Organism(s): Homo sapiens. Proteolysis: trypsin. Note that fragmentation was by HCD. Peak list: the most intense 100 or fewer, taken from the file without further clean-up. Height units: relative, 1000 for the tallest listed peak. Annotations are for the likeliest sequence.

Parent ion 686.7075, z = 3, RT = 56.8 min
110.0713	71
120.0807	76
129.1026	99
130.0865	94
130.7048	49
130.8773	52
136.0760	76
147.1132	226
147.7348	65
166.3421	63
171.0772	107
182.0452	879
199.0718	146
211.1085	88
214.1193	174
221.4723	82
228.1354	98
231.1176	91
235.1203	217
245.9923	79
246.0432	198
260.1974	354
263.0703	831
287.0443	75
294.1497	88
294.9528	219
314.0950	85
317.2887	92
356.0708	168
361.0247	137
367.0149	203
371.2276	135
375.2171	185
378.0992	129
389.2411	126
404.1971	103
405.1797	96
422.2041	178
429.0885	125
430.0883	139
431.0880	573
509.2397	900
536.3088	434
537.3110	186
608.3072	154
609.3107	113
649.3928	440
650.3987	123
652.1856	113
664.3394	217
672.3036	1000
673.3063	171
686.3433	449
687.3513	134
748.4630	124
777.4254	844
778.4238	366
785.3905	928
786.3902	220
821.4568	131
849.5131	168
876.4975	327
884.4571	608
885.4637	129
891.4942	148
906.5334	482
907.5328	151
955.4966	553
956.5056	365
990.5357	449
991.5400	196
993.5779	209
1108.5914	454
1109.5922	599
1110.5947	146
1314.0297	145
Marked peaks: y1 +K = 147.11, y2 +M(ox) = 294.15, y3 +Q = 422.20, y4 +S = 509.24, y5 +Y = 672.30, y6 +L = 785.39, y7 +V = 884.46, y8 +A = 955.50, b2 +HP = 235.12, b7 = 664.34, b8 +L = 777.43, b9 +V = 876.50, b10 +N = 990.54, y1-H2O = 129.10, y1-NH3 = 130.09, y3-H2O = 404.20, y3-NH3 = 405.18, y5-CH4SO = 608.31, y8-CH4SO = 891.49, internal VN = 214.12, internal NL = 228.14, imm. H = 110.07, imm. Y = 136.08, y5-CH4SO isotope = 609.31, y5 isotope = 673.31, b8 isotope = 778.42, y6 isotope = 786.39, y7 isotope = 885.46, y8 isotope = 956.51, b10 isotope = 991.54
Assignment: HPSVATALVNLAVLYSQM(ox)K 99%
Molecular formula: C92H152N24O27S
Calculated monoisotopic mass: 2057.0979 Da
Mass error: +1.3 ppm
Matched intensity: 48%
Cleavages seen: 13 of 18
From protein: Nephrocystin-3 (NPHP3, Q7Z494)
Location: 1215-1233
Organism: Homo sapiens